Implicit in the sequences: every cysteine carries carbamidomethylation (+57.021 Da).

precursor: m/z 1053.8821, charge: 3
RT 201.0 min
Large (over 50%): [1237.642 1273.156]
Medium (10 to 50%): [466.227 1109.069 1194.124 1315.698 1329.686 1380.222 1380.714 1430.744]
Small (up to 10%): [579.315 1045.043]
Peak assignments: 1045.04: y19^2+, 1109.07: y20^2+, 1194.12: y22^2+, 1237.64: y23^2+, 1273.16: y24^2+, 1329.69: y25^2+, 1380.22: y26^2+, 1380.71: y26^2+ isotope, 1430.74: y27^2+
Best candidate: EGITTLASGLQFEVLTAGEGAKPTREDNVR
Match probability: 0.90
Molecular formula: C135H223N39O48; Monoisotopic mass: 3158.6208 Da; Backbone bonds with an ion: 8 of 29; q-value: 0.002; Protein: Peptidyl-prolyl cis-trans isomerase (fklB-I, Q88Q14); Species: Pseudomonas putida; Neutral mass: 3158.624 Da

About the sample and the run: Sample organism: Pseudomonas putida KT2440. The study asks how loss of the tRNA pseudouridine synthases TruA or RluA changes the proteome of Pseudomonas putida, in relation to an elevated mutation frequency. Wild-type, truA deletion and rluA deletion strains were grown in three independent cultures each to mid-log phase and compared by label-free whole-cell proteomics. The sample: strain: PaW85 (KT2440 isogenic); material: whole cells; genotype: truA deletion; medium: M9 glucose + casamino acids; time: mid-log phase. The protease here was trypsin. MS used: LTQ Orbitrap XL.